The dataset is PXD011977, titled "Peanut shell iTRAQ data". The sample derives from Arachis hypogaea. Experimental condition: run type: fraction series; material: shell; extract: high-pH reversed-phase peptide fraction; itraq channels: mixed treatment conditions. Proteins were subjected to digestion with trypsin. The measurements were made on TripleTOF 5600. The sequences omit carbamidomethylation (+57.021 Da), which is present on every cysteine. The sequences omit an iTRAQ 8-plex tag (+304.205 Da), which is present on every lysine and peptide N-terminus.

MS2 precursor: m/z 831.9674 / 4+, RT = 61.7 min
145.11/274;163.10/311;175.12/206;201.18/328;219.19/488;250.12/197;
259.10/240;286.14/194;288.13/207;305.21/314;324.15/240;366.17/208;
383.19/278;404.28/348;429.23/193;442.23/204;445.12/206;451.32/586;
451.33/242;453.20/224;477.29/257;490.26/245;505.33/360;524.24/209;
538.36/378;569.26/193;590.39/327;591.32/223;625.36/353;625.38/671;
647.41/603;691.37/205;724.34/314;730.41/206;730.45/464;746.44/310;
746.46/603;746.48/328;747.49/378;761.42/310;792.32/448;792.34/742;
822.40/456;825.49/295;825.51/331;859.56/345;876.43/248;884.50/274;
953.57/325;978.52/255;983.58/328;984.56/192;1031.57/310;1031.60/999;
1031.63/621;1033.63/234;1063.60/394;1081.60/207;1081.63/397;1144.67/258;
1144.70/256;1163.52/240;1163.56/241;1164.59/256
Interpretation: TAIGVLGDLADTLGSNAGSLIQQSLSSK
ID confidence: fairly confident, 90%
Modified residues: only the fixed ones
Formula: C129[13C]14H246N38[15N]2O49
Precursor mass error: +0.2 ppm
Intensity explained: 29%
Backbone bonds with an ion: 12 of 27
Residues whose order the peaks leave open: T1-A2, I3-G4, G7-D8, A10-I21, S24-L25
Peak identities: intact tag = 305.21; y1 = 451.32; b2 = 477.29; y2 = 538.36; y3 = 625.38; b4 = 647.41; b5 = 746.48; y5 = 825.49; b6 = 859.56; y6 = 953.57; b8 = 1031.60; y7-H2O = 1063.60; y7 = 1081.63; b9 = 1144.67